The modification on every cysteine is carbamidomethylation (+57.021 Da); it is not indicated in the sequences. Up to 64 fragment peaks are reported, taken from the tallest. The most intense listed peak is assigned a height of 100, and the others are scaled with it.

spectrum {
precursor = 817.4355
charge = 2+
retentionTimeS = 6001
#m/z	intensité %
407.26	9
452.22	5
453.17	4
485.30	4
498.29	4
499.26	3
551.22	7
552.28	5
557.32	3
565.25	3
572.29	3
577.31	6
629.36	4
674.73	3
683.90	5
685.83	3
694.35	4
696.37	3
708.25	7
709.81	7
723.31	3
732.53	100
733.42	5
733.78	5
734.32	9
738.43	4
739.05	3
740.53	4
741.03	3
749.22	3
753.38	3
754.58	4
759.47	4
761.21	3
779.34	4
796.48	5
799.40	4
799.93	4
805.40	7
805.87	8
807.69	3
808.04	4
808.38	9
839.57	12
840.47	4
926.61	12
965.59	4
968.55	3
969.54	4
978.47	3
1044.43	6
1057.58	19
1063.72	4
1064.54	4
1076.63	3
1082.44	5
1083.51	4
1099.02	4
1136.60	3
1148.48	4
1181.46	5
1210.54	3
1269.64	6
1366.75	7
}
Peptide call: LGPPPDMPSLLLNNR
P(correct): 99%
Other candidates: nothing close
Modifications: none
Formula: C72H120N20O21S
Mass error: -5.7 ppm
Intensity explained: 45%
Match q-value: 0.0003
Organism: Prymnesium parvum
Neutral mass: 1632.856 Da
Explained peaks: y4-H2O = 498.29; b6 = 577.31; y5 = 629.36; y12^2+ = 683.90; b7 = 708.25; y13^2+ = 732.53; b8 = 805.40; precursor-H2O^2+ = 808.38; y8 = 926.61; y9 = 1057.58; y11 = 1269.64; y12 = 1366.75

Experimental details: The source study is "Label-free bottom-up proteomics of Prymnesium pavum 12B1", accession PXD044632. Organism: Prymnesium parvum. Experimental condition: strain: 12B1; material: lyophilized cell pellet; extract: tryptic peptides (urea/SDS lysate). Protease for the digest: trypsin. Peptides were fragmented with CID and the spectra were recorded on Orbitrap Fusion. Fragment tolerance: 0.5 m/z.